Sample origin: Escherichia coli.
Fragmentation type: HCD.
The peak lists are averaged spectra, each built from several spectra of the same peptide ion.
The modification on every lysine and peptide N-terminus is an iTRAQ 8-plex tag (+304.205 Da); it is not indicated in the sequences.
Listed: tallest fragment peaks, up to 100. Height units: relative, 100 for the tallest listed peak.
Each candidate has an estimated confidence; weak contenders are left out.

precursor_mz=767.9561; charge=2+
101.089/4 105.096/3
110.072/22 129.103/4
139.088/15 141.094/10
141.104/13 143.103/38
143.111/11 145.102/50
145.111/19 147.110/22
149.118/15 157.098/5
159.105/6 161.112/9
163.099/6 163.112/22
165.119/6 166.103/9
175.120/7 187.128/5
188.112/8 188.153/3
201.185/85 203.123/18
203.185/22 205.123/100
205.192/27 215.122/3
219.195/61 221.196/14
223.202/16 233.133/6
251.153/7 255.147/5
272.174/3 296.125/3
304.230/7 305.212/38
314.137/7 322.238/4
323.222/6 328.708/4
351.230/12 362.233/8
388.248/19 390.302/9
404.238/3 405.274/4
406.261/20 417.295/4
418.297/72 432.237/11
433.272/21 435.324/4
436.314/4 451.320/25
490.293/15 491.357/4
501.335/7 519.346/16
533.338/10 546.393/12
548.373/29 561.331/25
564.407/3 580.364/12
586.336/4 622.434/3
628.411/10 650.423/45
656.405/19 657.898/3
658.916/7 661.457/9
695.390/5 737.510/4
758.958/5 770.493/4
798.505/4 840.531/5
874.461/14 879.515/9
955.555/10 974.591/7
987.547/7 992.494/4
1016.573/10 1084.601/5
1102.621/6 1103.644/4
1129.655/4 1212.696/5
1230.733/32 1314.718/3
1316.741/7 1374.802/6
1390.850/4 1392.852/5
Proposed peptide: TLHLADEK
Confidence in the match: highly likely
Could also be: none close
Modifications: only the fixed ones
Molecular formula: C54[13C]14H115N17[15N]2O20
From protein: Erythronate-4-phosphate dehydrogenase (pdxB, P05459)
Residues the ladder does not order: L4-A5
Ions assigned: {"110.072": "H immonium", "305.212": "whole tag", "406.261": "b1", "451.320": "y1", "491.357": "a2", "501.335": "b2-H2O", "519.346": "b2", "580.364": "y2", "628.411": "a3", "656.405": "b3", "695.390": "y3", "758.958": "precursor-H2O^2", "840.531": "b5", "879.515": "y5", "955.555": "b6", "1016.573": "y6", "1084.601": "b7", "1129.655": "y7"}